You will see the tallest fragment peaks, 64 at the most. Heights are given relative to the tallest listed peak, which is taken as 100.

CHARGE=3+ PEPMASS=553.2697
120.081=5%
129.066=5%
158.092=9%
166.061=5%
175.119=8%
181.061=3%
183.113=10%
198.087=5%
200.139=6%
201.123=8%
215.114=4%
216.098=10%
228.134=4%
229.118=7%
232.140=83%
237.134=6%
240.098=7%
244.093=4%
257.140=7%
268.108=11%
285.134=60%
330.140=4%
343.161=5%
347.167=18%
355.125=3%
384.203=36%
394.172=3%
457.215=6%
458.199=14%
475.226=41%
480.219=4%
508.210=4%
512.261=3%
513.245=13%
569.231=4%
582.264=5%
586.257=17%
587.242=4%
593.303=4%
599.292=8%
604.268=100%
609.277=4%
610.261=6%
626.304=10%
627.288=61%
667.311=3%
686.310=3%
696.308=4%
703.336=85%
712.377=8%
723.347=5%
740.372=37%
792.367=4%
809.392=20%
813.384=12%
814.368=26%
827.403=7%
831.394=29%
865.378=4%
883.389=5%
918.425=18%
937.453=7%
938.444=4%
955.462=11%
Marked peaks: {"y1+ +R": 175.12, "y2+ +G": 232.14, "y3+ +D": 347.17, "y4+ +Q": 475.23, "y5+ +E": 604.27, "y6+ +V": 703.34, "y7+ +Q": 831.39, "y8+ +S": 918.43, "b2+ +FH": 285.13, "b3+ +V": 384.20, "b4+ +Q(+0.98)": 513.25, "b5+ +N": 627.29, "b6+ +L": 740.37, "b7+ +S": 827.40, "b8+ +Q": 955.46, "y1-NH3+": 158.09, "y2-NH3+": 215.11, "y3-NH3+": 330.14, "y4-H2O+": 457.22, "y4-NH3+": 458.20, "y5-H2O+": 586.26, "y5-NH3+": 587.24, "y6-NH3+": 686.31, "y7-H2O+": 813.38, "y7-NH3+": 814.37, "b5-H2O+": 609.28, "b5-NH3+": 610.26, "b6-NH3+": 723.35, "b7-H2O+": 809.39, "b8-H2O+": 937.45, "b8-NH3+": 938.44, "a2+": 257.14, "a5+": 599.29, "a6+": 712.38, "int. LS-H2O": 183.11, "int. SQ-H2O": 198.09, "int. NL-CO": 200.14, "int. LS": 201.12, "int. SQ": 216.10, "int. NL": 228.13, "int. VQ(+0.98)": 229.12, "int. HV": 237.13, "int. Q(+0.98)N": 244.09, "int. VQ(+0.98)N": 343.16, "int. HVQ(+0.98)N": 480.22, "immonium F": 120.08}
Matches:
1. FHVQ(+0.98)NLSQVEQDGR (0.80)
2. FHVQN(+0.98)LSQVEQDGR (0.15)
Localization is not certain.
Neutral mass: 1656.787 Da

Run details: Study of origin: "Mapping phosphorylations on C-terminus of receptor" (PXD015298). Conditions of this sample: organism: Spodoptera frugiperda; extract: in-gel tryptic digest. Digestion protease: trypsin. MS/MS acquired on Q Exactive HF. Multiply charged fragments may be listed at their singly charged m/z, since the data were charge-deconvoluted.